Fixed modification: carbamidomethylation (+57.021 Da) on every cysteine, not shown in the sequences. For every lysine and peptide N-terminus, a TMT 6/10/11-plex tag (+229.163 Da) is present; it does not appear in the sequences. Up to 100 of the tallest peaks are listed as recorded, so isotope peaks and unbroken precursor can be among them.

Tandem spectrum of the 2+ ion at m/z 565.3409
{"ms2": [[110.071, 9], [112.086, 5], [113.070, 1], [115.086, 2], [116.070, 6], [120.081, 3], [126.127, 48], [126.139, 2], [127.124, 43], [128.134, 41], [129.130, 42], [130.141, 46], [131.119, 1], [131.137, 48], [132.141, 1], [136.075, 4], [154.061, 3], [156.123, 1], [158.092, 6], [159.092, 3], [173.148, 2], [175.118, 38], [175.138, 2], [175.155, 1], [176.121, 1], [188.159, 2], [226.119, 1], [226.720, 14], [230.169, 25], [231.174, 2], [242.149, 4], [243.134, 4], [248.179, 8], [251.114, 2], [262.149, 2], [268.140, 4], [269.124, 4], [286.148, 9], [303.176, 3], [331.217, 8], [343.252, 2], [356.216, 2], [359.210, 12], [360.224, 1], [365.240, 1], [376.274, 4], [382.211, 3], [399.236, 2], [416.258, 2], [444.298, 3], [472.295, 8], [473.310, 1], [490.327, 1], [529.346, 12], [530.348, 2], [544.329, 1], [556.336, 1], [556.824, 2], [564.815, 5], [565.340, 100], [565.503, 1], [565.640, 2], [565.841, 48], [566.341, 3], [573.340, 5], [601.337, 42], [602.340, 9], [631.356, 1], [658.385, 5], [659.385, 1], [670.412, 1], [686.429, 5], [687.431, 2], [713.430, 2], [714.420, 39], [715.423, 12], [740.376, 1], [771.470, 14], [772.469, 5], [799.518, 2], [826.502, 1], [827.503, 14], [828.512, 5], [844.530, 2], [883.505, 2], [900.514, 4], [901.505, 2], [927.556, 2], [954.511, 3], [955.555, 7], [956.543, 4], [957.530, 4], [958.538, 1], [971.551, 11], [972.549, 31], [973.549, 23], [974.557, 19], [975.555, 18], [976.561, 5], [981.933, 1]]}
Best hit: ELELLQR, 0.95 or ELEILQR, 0.05
Leucine and isoleucine cannot be told apart here.
Mods: only the fixed ones
Calculated mass: 1128.6706 Da
Error: -2.9 ppm
Stretches of unproven order: none
Interpreted peaks (best match): 112.086 imm R-NH3; 126.127 reporter ion; 127.124 reporter ion; 128.134 reporter ion; 129.130 reporter ion; 130.141 reporter ion; 131.137 reporter ion; 132.141 reporter ion M+1; 158.092 y1-NH3; 175.118 y1; 176.121 y1 M+1; 230.169 intact tag; 231.174 intact tag M+1; 242.149 int(LQ); 243.134 int(LE); 286.148 y2-NH3; 303.176 y2; 331.217 a1; 356.216 int(LEL); 359.210 b1; 399.236 y3-NH3; 416.258 y3; 444.298 a2; 472.295 b2; 529.346 y4; 530.348 y4 M+1; 556.336 prec-H2O++; 556.824 prec-NH3++; 565.340 prec++; 565.841 prec++ M+1; 566.341 prec++ M+2; 573.340 a3; 601.337 b3; 602.340 b3 M+1; 658.385 y5; 659.385 y5 M+1; 686.429 a4; 687.431 a4 M+1; 714.420 b4; 715.423 b4 M+1; 771.470 y6; 772.469 y6 M+1; 799.518 a5; 827.503 b5; 828.512 b5 M+1; 927.556 a6; 955.555 b6; 956.543 b6 M+1; 957.530 b6 M+2; 958.538 b6 M+3

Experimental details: The specimen is from Arabidopsis thaliana. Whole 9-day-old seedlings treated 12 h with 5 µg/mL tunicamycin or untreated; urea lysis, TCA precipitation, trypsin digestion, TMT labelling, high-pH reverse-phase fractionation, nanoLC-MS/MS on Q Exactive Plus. Conditions of this sample: material: whole seedlings. Digest: trypsin. Fragmentation by HCD.